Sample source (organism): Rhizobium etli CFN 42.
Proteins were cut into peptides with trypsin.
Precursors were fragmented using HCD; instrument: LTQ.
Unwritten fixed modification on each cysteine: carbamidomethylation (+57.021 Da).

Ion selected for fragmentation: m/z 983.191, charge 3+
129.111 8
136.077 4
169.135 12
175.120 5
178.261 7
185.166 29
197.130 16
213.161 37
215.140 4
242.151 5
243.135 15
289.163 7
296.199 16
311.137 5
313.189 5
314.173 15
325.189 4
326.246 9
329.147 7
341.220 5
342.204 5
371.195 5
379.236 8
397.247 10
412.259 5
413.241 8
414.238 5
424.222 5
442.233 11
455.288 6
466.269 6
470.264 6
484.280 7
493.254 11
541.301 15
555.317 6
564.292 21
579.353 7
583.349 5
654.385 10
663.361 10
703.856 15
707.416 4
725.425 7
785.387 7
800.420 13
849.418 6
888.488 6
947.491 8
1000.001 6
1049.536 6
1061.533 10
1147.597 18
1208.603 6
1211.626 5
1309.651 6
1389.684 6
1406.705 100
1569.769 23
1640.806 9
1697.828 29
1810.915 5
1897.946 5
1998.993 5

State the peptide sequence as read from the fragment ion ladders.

From precursor m/z 983.191 and charge 3+, the neutral mass comes to 2946.551 Da.

y series from the C-terminal end, starting value H2O + H+ (19.018):
y1 175.120: +156.102 = R
y 289.163: +114.043 = maybe N, or G + G
y 493.254: +204.091 = a gap that may be F + G (this step gives no order)
y 564.292: +71.038 = A
y 663.361: +99.069 = V
y 800.420: +137.059 = H
y 947.491: +147.071 = F
y 1061.533: +114.042 = N
y 1208.603: +147.070 = F
y 1309.651: +101.048 = T
y 1406.705: +97.054 = P
y 1569.769: +163.064 = Y
y 1640.806: +71.037 = A
y 1697.828: +57.022 = G
y 1810.915: +113.087 = L/I
y 1897.946: +87.031 = S
y 1998.993: +101.047 = T
From the end of the y ladder to the whole peptide (MH+): 948.57 = residues not identified by this step

The b-ion series, read from the N-terminus, with a start of 1.007 (one proton):
b2 213.161: +212.154 = a gap that may be L/I + V (this step gives no order)
b3 326.246: +113.085 = L/I
b4 455.288: +129.042 = E
b 583.349: +128.061 = a gap that may be Q, or A + G (this step gives no order)
b 654.385: +71.036 = A

From b 654.385, y 1998.993 and the neutral mass: 295.19 = residues not identified by this step

So far the sequence reads [212.154]LE[128.061]A[295.19]TSLGAYPTFNFHVA[204.091][114.043]R, with masses in place of the unread parts. L = Leu or Ile.

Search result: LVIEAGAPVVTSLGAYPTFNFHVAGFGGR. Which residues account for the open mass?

LV accounts for the 212.154 gap (calc. 212.152).
AG accounts for the 128.061 gap (calc. 128.059).
PVV accounts for the 295.19 gap (calc. 295.190).
GF accounts for the 204.091 gap (calc. 204.090).
GG accounts for the 114.043 gap (calc. 114.043).
The peptide's calculated mass is 2946.539 Da.

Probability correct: 0.99
Peaks accounted for:
mz,ion
136.077,imm(Y)
169.135,int(PV-28)
175.120,y1
185.166,a2
197.130,int(PV)
213.161,b2
215.140,int(IE-28)
242.151,int(LGA)
243.135,int(IE)
289.163,y3
296.199,int(PVV)
314.173,int(IEA)
325.189,int(GAPV)
326.246,b3
329.147,int(EAGA)
342.204,int(VIE)
371.195,int(IEAG)
397.247,int(PVVT)
413.241,int(VIEA)
455.288,b4
484.280,int(PVVTS)
493.254,y5
564.292,y6
583.349,b6
654.385,b7
663.361,y7
703.856,y13^2+
785.387,y14^2+
800.420,y8
849.418,y16^2+
947.491,y9
1000.001,y19^2+
1049.536,y20^2+
1061.533,y10
1147.597,y22^2+
1208.603,y11
1211.626,y24^2+
1309.651,y12
1389.684,y13-17
1406.705,y13
1569.769,y14
1640.806,y15
1697.828,y16
1810.915,y17
1897.946,y18
1998.993,y19